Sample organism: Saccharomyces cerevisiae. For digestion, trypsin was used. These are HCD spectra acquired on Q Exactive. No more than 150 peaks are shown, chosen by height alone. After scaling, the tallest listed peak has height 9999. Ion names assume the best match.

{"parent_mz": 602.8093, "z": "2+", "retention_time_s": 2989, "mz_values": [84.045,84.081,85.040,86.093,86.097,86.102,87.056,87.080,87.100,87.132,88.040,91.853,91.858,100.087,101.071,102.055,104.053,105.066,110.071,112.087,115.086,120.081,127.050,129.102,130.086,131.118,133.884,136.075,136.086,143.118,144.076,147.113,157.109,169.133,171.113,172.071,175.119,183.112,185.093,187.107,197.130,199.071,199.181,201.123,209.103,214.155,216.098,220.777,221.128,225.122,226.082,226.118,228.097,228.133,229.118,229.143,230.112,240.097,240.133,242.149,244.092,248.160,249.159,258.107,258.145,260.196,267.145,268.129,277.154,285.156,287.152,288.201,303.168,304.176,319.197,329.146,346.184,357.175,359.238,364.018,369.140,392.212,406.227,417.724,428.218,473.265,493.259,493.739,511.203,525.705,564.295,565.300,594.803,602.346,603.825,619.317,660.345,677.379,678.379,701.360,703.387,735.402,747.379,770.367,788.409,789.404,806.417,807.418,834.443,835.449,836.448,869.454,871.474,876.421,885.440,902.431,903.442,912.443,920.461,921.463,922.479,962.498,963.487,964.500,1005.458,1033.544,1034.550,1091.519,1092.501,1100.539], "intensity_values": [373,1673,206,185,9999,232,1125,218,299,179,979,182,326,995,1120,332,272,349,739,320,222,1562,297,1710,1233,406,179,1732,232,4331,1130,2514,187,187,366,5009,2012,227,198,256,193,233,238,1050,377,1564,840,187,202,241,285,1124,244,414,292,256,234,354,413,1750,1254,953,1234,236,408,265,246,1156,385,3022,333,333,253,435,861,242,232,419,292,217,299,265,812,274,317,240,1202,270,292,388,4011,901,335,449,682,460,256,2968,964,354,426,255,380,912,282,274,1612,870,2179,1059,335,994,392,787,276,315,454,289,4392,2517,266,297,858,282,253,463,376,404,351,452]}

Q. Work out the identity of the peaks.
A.
mz,ion
147.113,y1 +K
248.160,y2 +T
319.197,y3 +A
406.227,y4 +S
493.259,y5 +S
564.295,y6 +A
677.379,y7 +L
806.417,y8 +E
920.461,y9 +N
1033.544,y10 +L
172.071,b2 +NG
285.156,b3 +L
129.102,y1-H2O
130.086,y1-NH3
660.345,y7-NH3
788.409,y8-H2O
903.442,y9-NH3
267.145,b3-H2O
268.129,b3-NH3
511.203,b5-NH3
87.056,a1
144.076,a2
143.118,internal GL-CO
171.113,internal GL
216.098,internal NE-CO
226.082,internal NE-H2O
228.133,internal LN
244.092,internal NE
357.175,internal LNE
84.045,imm E-H2O
84.081,imm K-NH3
86.097,imm L/I
102.055,imm E
565.300,y6 13C
678.379,y7 13C
807.418,y8 13C
921.463,y9 13C
1034.550,y10 13C

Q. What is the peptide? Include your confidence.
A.
* NGLNELASSATK (confidence 0.99)